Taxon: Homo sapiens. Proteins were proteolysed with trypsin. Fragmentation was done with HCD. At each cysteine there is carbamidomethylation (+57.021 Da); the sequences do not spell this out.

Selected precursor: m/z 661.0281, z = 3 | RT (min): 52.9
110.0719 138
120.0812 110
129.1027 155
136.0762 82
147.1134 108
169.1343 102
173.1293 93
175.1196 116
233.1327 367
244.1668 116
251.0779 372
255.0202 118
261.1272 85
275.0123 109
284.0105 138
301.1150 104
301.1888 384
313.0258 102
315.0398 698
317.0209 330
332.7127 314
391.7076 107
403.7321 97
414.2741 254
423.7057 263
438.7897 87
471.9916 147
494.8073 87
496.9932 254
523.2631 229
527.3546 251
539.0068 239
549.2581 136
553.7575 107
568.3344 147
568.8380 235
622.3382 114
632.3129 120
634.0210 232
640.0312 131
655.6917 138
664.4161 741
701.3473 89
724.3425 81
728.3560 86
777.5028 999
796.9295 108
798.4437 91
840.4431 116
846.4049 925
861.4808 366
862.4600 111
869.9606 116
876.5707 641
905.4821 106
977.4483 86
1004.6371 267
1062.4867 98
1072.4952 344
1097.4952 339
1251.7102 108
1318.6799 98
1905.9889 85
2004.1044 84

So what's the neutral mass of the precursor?
1980.062 Da, the result of (m/z minus 1.00728) times 3.

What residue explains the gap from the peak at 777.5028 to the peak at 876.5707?
Difference 99.0679, in line with valine (V) (residue mass 99.0684).

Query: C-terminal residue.
That is lysine (K).

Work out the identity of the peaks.
147.1134  y1 +K
244.1668  y2 +P
301.1888  y3 +G
414.2741  y4 +L
527.3546  y5 +L
664.4161  y6 +H
332.7127  y6²⁺
777.5028  y7 +L
876.5707  y8 +V
438.7897  y8²⁺
1004.6371  y9 +Q
568.3344  y10²⁺ +M
796.9295  y14²⁺
261.1272  b2 +M[Oxidation]I
632.3129  b5 +KNE
846.4049  b7 +VD
423.7057  b7²⁺
977.4483  b8 +M
129.1027  y1-H2O
233.1327  a2
110.0719  imm H

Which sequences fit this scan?
M[Oxidation]IKNEVDMQVLHLLGPK
Confidence in the match: very strong, 99%

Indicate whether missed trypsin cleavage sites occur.
Uncut after K3; total 1.